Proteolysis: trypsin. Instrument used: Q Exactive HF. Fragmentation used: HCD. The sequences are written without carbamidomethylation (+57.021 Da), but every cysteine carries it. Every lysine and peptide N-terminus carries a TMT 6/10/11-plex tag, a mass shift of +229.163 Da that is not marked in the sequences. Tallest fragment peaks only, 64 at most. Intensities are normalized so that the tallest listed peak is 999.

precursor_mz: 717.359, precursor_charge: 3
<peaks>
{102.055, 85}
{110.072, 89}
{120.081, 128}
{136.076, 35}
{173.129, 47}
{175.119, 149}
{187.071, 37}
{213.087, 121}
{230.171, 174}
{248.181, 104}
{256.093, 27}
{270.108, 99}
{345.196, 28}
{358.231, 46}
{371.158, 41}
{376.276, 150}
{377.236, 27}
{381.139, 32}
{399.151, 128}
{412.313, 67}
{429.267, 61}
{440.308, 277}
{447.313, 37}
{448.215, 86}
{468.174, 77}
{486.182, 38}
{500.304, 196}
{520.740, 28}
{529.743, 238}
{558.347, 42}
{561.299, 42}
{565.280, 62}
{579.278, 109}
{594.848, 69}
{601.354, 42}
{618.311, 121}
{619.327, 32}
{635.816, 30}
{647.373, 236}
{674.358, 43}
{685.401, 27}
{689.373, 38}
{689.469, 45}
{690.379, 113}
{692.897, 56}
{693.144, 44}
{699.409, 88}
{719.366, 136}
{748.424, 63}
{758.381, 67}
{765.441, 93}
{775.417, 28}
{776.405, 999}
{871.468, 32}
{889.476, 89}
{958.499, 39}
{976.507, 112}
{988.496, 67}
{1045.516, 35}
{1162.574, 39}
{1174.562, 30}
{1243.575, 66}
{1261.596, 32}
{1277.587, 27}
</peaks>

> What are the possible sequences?
#1 QAAFEPDGESLGTGLSADR, very strong

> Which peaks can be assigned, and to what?
102.06 [immonium E]; 120.08 [immonium F]; 175.12 [y1]; 187.07 [internal-GE]; 213.09 [internal-PD]; 230.17 [whole tag]; 270.11 [internal-PDG]; 358.23 [b1]; 399.15 [internal-EPDG]; 429.27 [b2]; 448.22 [y4]; 486.18 [internal-PDGES]; 500.30 [b3]; 561.30 [y5]; 647.37 [b4]; 719.37 [y7]; 758.38 [y8-H2O]; 871.47 [y9-H2O]; 889.48 [y9]; 958.50 [y10-H2O]; 976.51 [y10]; 988.50 [b7]; 1045.52 [b8]; 1162.57 [y12]; 1174.56 [b9]; 1243.58 [b10-H2O]; 1261.60 [b10]; 1277.59 [y13]

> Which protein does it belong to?
Engulfment and cell motility protein 3 (Elmo3, Q499U2), residues 317 to 335.

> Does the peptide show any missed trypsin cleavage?
No missed cleavages.